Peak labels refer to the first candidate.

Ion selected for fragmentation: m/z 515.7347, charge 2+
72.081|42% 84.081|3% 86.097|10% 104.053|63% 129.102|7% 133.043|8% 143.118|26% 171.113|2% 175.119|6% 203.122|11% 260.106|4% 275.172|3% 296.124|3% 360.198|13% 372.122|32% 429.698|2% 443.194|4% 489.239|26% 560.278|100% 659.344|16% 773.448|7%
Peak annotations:
y1 +R 175.119
y3 +NA 360.198
y4 +E 489.239
y5 +A 560.278
y6 +V 659.344
b3 +[Gln->pyro-Glu]-QEM 372.122
int(VA-28) 143.118
int(VA) 171.113
imm. V 72.081
imm. M 104.053
Rank 1: [Gln->pyro-Glu]-QEMVAENAR [near certain, 99%]
PTMs: cyclisation to pyroglutamate on the N-terminus | Formula: C41H67N13O16S | Protein match: Cysteine desulfurase IscS (iscS, Q88PK8) | Location: 261-269 | Protein's organism: Pseudomonas putida | Observed mass: 1029.455 Da | Order not shown by the fragments: Q1-M3, N7-A8

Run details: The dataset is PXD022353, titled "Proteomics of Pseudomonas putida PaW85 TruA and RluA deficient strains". Organism(s): Pseudomonas putida KT2440. Sample details: strain: PaW85 (KT2440 isogenic); material: whole cells; genotype: truA deletion; medium: M9 glucose + casamino acids; time: mid-log phase. The protease here was trypsin. Measured on LTQ Orbitrap XL.